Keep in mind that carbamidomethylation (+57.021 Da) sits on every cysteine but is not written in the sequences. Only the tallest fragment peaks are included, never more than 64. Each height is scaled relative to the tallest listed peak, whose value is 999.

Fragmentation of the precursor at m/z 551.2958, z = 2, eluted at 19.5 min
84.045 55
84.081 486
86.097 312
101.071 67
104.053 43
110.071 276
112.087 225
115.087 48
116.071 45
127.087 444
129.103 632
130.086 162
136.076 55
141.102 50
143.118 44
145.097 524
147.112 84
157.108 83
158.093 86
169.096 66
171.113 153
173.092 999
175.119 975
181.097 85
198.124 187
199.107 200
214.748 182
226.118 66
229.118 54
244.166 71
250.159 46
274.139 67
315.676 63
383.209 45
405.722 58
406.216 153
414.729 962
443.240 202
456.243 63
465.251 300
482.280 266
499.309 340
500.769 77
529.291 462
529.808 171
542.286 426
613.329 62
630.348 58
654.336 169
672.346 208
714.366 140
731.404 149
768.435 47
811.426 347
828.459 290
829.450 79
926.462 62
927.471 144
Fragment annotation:
175.119,y1
499.309,y4
630.348,y5
315.676,y5^2
731.404,y6
828.459,y7
414.729,y7^2
465.251,y8^2
500.769,y9^2
173.092,b2
274.139,b3
927.471,b9
157.108,y1-H2O
158.093,y1-NH3
482.280,y4-NH3
613.329,y5-NH3
714.366,y6-NH3
811.426,y7-NH3
405.722,y7-H2O^2
406.216,y7-NH3^2
456.243,y8-H2O^2
145.097,a2
542.286,precursor-H2O^2
141.102,int(PA-CO)
169.096,int(PA)
171.113,int(TP-CO)
181.097,int(TP-H2O)
199.107,int(TP)
654.336,int(PTMPAR)
104.053,Imm-M
112.087,Imm-R-NH3
Candidates:
* TATPTMPARR: 0.99
Mods: none
Chemical formula: C45H80N16O14S
Error: +0.9 ppm
Cleavages seen: 7 of 9
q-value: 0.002
Observed mass: 1100.577 Da
Stretches of unproven order: P7-R9

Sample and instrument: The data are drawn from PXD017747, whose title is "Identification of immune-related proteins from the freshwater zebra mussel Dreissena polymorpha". Species: Dreissena polymorpha. The digest was prepared with trypsin. Spectra were acquired on Q Exactive HF.